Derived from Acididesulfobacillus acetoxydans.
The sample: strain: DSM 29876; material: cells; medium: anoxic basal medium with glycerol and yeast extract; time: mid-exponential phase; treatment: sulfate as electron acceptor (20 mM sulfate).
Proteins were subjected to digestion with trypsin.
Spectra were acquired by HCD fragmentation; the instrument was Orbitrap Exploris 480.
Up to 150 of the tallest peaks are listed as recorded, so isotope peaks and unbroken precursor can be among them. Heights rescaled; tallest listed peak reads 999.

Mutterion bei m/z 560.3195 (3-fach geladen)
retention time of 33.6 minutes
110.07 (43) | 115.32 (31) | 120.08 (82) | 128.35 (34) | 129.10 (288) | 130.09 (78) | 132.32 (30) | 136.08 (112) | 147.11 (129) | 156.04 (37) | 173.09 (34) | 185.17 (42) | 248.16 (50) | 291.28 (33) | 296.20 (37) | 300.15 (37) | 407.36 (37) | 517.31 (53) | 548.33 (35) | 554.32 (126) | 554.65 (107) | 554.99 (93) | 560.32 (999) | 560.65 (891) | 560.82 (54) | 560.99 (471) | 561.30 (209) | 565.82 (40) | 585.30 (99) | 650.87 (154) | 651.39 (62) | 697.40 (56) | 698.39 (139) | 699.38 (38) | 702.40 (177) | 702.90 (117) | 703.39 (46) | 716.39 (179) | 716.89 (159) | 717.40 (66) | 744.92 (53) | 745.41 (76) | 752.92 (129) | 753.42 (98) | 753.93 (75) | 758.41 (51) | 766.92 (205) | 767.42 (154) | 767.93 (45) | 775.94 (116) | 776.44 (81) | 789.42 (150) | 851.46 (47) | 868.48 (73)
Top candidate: ERLGELIYRLGMTK [99%]
Theoretical neutral mass: 1677.9236 Da | Precursor error: +7.8 ppm | Backbone bonds with an ion: 9 of 13 | Organism: Acididesulfobacillus acetoxydans
Fragment matches: 129.10 (y1-18); 130.09 (y1-17); 136.08 (immonium Y); 147.11 (y1); 248.16 (y2); 517.31 (y13^3); 554.32 (precursor-18^3); 554.65 (precursor-18^3 M+1); 554.99 (precursor-18^3 M+2); 560.32 (precursor^3); 560.65 (precursor^3 M+1); 560.99 (precursor^3 M+2); 565.82 (b9^2); 585.30 (b5); 650.87 (b11^2); 697.40 (y12^2); 698.39 (b6); 716.39 (b12^2); 716.89 (b12^2 M+1); 717.40 (b12^2 M+2); 758.41 (b13-17^2); 766.92 (b13^2); 767.42 (b13^2 M+1); 851.46 (y7-17); 868.48 (y7)